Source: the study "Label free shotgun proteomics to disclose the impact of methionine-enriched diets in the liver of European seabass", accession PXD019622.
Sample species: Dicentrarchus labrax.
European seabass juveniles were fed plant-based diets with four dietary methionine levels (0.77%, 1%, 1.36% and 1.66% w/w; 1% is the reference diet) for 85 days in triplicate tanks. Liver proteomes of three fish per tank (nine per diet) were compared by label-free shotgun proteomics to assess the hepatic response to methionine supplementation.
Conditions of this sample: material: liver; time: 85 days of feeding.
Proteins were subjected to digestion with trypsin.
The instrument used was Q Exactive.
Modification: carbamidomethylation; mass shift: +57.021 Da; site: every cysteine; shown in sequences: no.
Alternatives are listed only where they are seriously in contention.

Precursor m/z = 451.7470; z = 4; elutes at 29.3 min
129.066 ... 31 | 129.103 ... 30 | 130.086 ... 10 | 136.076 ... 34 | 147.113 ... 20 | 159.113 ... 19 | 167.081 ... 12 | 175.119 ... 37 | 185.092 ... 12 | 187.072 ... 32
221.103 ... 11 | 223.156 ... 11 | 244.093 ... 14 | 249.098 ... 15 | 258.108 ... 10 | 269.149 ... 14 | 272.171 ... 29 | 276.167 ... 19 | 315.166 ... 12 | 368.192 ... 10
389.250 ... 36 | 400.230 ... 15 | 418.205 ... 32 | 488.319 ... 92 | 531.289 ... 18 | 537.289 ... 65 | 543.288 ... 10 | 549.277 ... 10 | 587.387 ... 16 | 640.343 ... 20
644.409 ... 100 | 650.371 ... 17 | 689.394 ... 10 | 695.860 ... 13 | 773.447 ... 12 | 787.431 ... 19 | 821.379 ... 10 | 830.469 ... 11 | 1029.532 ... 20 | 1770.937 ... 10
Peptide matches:
#1 LPSVQHINQHIHQPR (99%)
Precursor error: -3.5 ppm | Bonds covered: 8 of 14 | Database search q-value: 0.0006 | Species: Dicentrarchus labrax
Fragment annotation:
129.066 ... 31 <n/a> | 129.103 ... 30 <n/a> | 130.086 ... 10 <n/a> | 136.076 ... 34 <n/a> | 147.113 ... 20 <n/a> | 159.113 ... 19 <n/a> | 167.081 ... 12 <n/a> | 175.119 ... 37 <y1> | 185.092 ... 12 <n/a> | 187.072 ... 32 <n/a>
221.103 ... 11 <n/a> | 223.156 ... 11 <n/a> | 244.093 ... 14 <n/a> | 249.098 ... 15 <n/a> | 258.108 ... 10 <n/a> | 269.149 ... 14 <y4²⁺> | 272.171 ... 29 <y2> | 276.167 ... 19 <n/a> | 315.166 ... 12 <int(SVQ)> | 368.192 ... 10 <n/a>
389.250 ... 36 <n/a> | 400.230 ... 15 <y3> | 418.205 ... 32 <n/a> | 488.319 ... 92 <n/a> | 531.289 ... 18 <n/a> | 537.289 ... 65 <y4> | 543.288 ... 10 <n/a> | 549.277 ... 10 <int(PSVQH)> | 587.387 ... 16 <n/a> | 640.343 ... 20 <y10²⁺>
644.409 ... 100 <n/a> | 650.371 ... 17 <y5> | 689.394 ... 10 <n/a> | 695.860 ... 13 <y11-NH3²⁺> | 773.447 ... 12 <n/a> | 787.431 ... 19 <y6> | 821.379 ... 10 <n/a> | 830.469 ... 11 <n/a> | 1029.532 ... 20 <y8> | 1770.937 ... 10 <n/a>
Probable co-eluting peptide: GREVTYDLQDR, 3+, precursor 451.22. Ions: 418.205 [y3], 531.289 [y4], 543.288 [b5], 821.379 [b7]